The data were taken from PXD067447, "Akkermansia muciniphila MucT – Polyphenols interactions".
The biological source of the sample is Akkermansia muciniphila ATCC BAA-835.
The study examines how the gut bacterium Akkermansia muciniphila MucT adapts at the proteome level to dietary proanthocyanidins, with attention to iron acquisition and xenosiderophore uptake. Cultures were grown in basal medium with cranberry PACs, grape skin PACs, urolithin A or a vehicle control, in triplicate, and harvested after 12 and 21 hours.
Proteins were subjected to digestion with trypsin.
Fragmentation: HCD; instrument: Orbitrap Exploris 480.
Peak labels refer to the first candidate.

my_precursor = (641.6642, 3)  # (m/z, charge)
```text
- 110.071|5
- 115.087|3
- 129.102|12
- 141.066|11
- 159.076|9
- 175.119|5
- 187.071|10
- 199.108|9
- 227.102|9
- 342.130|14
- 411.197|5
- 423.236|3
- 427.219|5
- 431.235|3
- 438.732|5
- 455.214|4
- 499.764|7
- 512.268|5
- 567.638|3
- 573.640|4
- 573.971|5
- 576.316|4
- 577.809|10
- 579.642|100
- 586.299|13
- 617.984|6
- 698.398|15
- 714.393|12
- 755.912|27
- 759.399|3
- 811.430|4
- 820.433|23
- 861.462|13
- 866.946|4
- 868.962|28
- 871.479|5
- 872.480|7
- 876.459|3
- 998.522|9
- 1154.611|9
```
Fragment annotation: {"y1": 175.119, "y3": 423.236, "y4": 586.299, "y5": 714.393, "y6": 861.462, "y6^2": 431.235, "y7": 998.522, "y7^2": 499.764, "y9": 1154.611, "y9^2": 577.809, "y11^2": 698.398, "y12^2": 755.912, "y13^2": 820.433, "y14^2": 868.962, "y14^3": 579.642, "y15^3": 617.984, "b2": 187.071, "y13-18^2": 811.430, "a2": 159.076, "internal PE-28": 199.108, "internal PE": 227.102, "internal DPE": 342.130, "internal PEDI": 455.214, "imm(H)": 110.071}
First choice: ADPEDIKGVHFKYTFR
Chance of being right: 0.99
Modified residues: none | Precursor mass error: +1.1 ppm | Matched intensity: 81% | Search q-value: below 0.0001 | Taxon: Akkermansia muciniphila | Observed mass: 1921.971 Da